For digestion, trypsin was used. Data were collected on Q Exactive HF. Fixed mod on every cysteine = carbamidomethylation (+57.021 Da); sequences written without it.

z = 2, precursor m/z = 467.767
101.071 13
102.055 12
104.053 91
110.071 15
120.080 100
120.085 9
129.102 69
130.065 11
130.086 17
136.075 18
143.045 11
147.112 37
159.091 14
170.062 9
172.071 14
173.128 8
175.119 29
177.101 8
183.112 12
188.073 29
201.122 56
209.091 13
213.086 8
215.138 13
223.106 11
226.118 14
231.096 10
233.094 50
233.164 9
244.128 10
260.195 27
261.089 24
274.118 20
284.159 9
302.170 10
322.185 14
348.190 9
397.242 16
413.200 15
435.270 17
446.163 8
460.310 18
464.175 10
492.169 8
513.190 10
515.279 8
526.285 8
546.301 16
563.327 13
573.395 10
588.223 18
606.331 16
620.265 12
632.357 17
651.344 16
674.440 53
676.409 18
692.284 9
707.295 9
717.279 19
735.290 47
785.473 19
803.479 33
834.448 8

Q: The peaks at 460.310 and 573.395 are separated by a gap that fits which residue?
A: Here the gap is 113.085, a match for leucine or isoleucine (L/I) with its residue mass of 113.084.

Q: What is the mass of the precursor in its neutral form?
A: Multiplying (m/z − 1.00728) by 2 gives a neutral mass of 933.519 Da.

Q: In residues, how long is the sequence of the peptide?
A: It has 8 residues.

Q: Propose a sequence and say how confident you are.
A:
  METLSILK (confidence 99%)

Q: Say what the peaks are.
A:
M immonium 104.05
y1-H2O 129.10
y6 674.44
a2 233.09
y1 147.11
y7 803.48
y2 260.20
b2 261.09
y7-H2O 785.47
y4 460.31
y1-NH3 130.09
E immonium 102.06
y5 573.40
int TLS 302.17
int TLS-H2O 284.16

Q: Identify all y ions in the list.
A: y1, y2, y4, y5, y6 and y7.

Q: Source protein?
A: Echinoderm microtubule-associated protein-like 6 (LOC116305603, A0A6P8IWD2, Actinia tenebrosa), residues 766 to 773.

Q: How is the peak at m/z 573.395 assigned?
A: m/z 573.395 is assigned as y5, that is, the last 5 residues (LSILK), charge 1+.

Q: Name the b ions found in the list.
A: b2.